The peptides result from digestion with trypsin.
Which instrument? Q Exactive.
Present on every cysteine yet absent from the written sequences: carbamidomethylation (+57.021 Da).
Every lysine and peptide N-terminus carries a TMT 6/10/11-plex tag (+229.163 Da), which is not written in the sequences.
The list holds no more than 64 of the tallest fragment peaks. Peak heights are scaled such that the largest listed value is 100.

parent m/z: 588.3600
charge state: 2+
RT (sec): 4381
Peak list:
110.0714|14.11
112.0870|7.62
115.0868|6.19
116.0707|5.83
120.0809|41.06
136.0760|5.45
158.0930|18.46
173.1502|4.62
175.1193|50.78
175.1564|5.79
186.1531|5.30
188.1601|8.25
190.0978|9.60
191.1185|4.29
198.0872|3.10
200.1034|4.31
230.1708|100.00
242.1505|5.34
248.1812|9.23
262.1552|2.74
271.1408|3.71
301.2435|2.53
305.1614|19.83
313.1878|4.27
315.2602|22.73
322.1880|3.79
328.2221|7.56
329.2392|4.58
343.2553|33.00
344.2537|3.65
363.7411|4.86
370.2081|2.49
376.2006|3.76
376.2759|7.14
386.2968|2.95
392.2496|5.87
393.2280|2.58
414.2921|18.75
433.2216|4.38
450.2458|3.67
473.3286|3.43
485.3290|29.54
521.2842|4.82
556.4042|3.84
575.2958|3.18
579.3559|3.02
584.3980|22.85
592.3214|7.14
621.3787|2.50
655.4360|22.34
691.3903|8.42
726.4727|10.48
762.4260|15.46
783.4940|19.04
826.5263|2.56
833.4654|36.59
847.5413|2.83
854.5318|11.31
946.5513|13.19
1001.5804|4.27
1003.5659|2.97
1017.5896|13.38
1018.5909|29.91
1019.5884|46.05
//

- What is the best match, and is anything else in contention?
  {"LAAVAAGAFR": 0.99}

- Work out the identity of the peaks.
  112.0870  immonium R-NH3
120.0809  immonium F
158.0930  y1-NH3
175.1193  y1
200.1034  int(AAG)
230.1708  intact tag
242.1505  int(AAV)
271.1408  int(AAGA)
305.1614  y2-NH3
313.1878  int(AAVA)
315.2602  a1
322.1880  y2
343.2553  b1
376.2006  y3-NH3
386.2968  a2
393.2280  y3
414.2921  b2
433.2216  y4-NH3
450.2458  y4
485.3290  b3
521.2842  y5
556.4042  a4
575.2958  y6-NH3
579.3559  parent-H2O²⁺
584.3980  b4
592.3214  y6
655.4360  b5
691.3903  y7
726.4727  b6
762.4260  y8
783.4940  b7
833.4654  y9
854.5318  b8

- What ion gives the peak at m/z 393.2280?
  At m/z 393.2280 the ion is y3, which denotes the last 3 residues (AFR), charge 1+.